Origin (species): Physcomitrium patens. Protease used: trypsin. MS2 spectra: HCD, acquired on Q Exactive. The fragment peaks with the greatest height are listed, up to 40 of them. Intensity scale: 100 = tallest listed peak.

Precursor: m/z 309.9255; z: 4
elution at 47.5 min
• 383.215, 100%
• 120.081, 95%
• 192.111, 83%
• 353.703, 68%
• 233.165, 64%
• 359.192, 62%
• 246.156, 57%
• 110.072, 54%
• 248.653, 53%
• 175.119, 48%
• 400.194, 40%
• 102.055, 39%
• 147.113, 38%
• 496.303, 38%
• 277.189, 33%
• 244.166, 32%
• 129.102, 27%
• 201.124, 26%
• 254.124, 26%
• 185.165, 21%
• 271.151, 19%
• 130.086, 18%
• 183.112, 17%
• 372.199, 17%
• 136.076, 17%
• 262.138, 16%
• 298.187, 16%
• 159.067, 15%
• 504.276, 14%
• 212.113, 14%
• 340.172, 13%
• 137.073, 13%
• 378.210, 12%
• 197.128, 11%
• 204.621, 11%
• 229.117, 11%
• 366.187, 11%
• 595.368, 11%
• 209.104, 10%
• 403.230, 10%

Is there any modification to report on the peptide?
Modifications to report: none.

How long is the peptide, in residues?
Residue count: 10.

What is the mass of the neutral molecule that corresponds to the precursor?
Take the m/z, subtract 1.00728, multiply what remains by 4, and you get 1235.673 Da.

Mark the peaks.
{"175.119": "y1 +R", "246.156": "y2 +A", "383.215": "y3 +H", "192.111": "y3^2", "496.303": "y4 +I", "248.653": "y4^2", "595.368": "y5 +V", "298.187": "y5^2", "271.151": "b2 +NR", "400.194": "b3 +E", "366.187": "y3-NH3", "353.703": "y6-H2O^2", "254.124": "b2-NH3", "372.199": "a3", "201.124": "internal EV-CO", "209.104": "internal HA", "229.117": "internal EV", "102.055": "immonium E", "110.072": "immonium H"}

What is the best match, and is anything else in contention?
NRELEVIHAR
Estimated confidence: 0.99